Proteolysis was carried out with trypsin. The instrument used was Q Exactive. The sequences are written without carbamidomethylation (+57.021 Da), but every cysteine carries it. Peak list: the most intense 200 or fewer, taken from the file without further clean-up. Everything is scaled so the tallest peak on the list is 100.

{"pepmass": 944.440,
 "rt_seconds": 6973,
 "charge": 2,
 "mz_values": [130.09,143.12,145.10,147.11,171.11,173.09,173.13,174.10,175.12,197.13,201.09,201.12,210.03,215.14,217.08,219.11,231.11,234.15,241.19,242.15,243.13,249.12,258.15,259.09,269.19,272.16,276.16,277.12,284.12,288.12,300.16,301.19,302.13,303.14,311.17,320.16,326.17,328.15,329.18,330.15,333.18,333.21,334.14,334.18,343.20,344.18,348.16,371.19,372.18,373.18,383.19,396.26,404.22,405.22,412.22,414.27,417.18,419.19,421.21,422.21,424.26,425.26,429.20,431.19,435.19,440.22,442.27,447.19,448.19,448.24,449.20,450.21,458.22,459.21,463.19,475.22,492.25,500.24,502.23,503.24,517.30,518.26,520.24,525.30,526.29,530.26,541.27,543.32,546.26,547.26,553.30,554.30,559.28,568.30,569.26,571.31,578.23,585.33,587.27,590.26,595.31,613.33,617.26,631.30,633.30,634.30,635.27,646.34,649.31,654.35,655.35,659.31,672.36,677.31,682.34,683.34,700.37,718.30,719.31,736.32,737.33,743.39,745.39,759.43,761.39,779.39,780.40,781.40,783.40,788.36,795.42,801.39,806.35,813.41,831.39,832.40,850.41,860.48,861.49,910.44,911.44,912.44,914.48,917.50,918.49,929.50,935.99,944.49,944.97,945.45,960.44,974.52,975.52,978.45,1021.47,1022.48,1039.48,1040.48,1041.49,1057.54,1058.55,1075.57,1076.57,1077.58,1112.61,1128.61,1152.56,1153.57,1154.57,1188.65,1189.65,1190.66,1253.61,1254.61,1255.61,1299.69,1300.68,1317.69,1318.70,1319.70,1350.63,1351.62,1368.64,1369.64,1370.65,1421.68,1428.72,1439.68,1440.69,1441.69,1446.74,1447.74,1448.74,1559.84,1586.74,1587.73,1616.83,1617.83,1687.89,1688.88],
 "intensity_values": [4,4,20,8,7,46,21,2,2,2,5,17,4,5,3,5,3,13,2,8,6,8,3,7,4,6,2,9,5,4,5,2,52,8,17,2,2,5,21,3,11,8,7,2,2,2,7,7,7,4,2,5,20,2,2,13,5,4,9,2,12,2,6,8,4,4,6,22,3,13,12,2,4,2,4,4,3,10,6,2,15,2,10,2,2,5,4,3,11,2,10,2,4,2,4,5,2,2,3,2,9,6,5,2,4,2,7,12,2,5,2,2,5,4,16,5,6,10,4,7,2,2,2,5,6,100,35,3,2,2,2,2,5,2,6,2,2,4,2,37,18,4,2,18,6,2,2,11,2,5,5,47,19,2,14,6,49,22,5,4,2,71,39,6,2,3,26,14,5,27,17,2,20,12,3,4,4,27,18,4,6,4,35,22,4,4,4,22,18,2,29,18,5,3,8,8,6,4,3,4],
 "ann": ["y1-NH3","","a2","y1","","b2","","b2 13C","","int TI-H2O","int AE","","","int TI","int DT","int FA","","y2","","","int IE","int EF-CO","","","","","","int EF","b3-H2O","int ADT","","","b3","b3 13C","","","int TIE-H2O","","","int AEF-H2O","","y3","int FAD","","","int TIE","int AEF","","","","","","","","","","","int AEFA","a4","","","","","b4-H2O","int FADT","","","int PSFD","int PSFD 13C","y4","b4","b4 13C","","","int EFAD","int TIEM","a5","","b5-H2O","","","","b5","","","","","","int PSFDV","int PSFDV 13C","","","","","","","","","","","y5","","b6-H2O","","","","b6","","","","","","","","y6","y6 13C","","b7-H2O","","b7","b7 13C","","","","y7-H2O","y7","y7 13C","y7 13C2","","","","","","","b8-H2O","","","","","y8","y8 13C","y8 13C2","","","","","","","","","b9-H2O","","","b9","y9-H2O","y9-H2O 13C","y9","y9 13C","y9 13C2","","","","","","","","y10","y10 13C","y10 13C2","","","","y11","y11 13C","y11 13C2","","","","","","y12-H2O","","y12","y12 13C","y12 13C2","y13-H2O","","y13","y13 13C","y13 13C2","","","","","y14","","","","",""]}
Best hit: TAEFADTIEMPSFDVSK
Match probability: 99%
Modified residues: none | Elemental formula: C83H126N18O30S | Calculated monoisotopic mass: 1886.8608 Da | Matched intensity: 52% | Bonds covered: 15 of 16 | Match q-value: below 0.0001 | Precursor neutral mass: 1886.865 Da | Order taken from the database: T1-A2
Probably mixed in: SIAGLEEITGGTLEIAGEK/2 at m/z 944.50, with b2 201.12, b3 272.16, y2 276.16, b4 329.18, y3 333.18, y4 404.22, b5 442.27, y5 517.30, b6 571.31, y6 646.34, y7 759.43, y8 860.48, b9 914.48, y9 917.50, y10 974.52, y11 1075.57, y12 1188.65, y13 1317.69, y14 1446.74, y16 1616.83, y17 1687.89